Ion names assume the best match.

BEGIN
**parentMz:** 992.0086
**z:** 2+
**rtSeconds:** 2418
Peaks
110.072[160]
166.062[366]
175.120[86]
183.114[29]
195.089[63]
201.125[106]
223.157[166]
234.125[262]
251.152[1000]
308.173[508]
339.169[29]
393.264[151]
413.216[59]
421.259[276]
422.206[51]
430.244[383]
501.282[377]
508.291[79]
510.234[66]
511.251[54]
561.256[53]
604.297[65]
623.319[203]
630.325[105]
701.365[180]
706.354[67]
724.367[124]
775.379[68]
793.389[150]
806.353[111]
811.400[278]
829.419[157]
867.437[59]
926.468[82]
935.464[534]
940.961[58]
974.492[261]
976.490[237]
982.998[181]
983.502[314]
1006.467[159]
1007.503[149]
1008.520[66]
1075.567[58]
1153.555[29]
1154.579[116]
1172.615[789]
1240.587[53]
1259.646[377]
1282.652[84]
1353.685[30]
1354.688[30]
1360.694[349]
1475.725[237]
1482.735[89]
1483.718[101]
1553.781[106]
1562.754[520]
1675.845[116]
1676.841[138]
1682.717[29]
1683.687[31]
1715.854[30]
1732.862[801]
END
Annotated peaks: 175.120 [y1 +R], 430.244 [y4 +PSA], 501.282 [y5 +A], 630.325 [y6 +E], 701.365 [y7 +A], 829.419 [y8 +Q], 976.490 [y9 +F], 1075.567 [y10 +V], 1172.615 [y11 +P], 1259.646 [y12 +S], 1360.694 [y13 +T], 1475.725 [y14 +D], 1562.754 [y15 +S], 1675.845 [y16 +L], 1732.862 [y17 +G], 935.464 [y18++ +H], 251.152 [b2 +IH], 308.173 [b3 +G], 421.259 [b4 +L], 508.291 [b5 +S], 623.319 [b6 +D], 724.367 [b7 +T], 811.400 [b8 +S], 1282.652 [b12], 1353.685 [b13 +A], 1482.735 [b14 +E], 1553.781 [b15 +A], 413.216 [y4-NH3], 926.468 [y18-H2O++], 706.354 [b7-H2O], 793.389 [b8-H2O], 223.157 [a2], 393.264 [a4], 982.998 [precursor-H2O++], 983.502 [precursor-NH3++], 183.114 [internal LS-H2O], 195.089 [internal HG], 201.125 [internal LS], 110.072 [imm. H], 1354.688 [b13 iso1], 1676.841 [y16 iso1]
Matches:
1) IHGLSDTSPVFQAEAPSAR | 0.99
Elemental formula: C86H135N25O29
Error: +8.5 ppm
Intensity explained: 81%
Protein: PPP2R1A-PPP2R2A-interacting phosphatase regulator 1 (PABIR1, Q96E09)
Position in protein: 41-59
Organism: Homo sapiens
Observed mass: 1982.003 Da
Residues the ladder does not order: P16-A18

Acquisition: The sample was taken from Homo sapiens. The spectra were recorded with HCD fragmentation.